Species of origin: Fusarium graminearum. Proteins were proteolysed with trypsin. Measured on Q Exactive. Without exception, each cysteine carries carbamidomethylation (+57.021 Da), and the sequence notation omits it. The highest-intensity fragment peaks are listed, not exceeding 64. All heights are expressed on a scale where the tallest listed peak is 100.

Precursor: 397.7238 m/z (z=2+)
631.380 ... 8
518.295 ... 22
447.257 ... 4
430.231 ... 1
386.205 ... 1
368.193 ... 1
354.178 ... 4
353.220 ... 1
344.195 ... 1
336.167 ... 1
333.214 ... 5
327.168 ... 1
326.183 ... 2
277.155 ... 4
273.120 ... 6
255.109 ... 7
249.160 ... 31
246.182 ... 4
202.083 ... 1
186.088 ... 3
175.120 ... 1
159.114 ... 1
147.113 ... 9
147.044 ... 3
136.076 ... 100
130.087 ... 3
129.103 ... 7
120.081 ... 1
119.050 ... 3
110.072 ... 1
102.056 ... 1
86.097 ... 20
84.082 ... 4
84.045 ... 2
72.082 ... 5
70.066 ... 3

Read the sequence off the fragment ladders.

The uncharged mass of the precursor at m/z 397.7238 (2+) is 793.433 Da.

Here is the y series, read from the C-terminus and starting from water plus a proton (19.018):
y1 147.113: +128.095 = K
y2 246.182: +99.069 = V
y3 333.214: +87.032 = S
y4 447.257: +114.043 = N
y5 518.295: +71.038 = A
y6 631.380: +113.085 = L/I
MH+ - last y ion: 163.06 = Y

Peptide matched to the spectrum: YLANSVK, computed mass 793.433 Da. Caveat: nothing in these steps tells L from I.

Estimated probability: 0.99
Ions assigned:
Y immonium: 136.076
a2: 249.160
y5: 518.295
L/I immonium: 86.097
y1: 147.113
y6: 631.380
int(ANS-H2O): 255.109
y1-H2O: 129.103
int(ANS): 273.120
y3: 333.214
V immonium: 72.082
y2: 246.182
K-NH3 immonium: 84.082
b2: 277.155
y4: 447.257
y1-NH3: 130.087
int(AN): 186.088
y4-NH3: 430.231
int(NS): 202.083
int(LANS): 386.205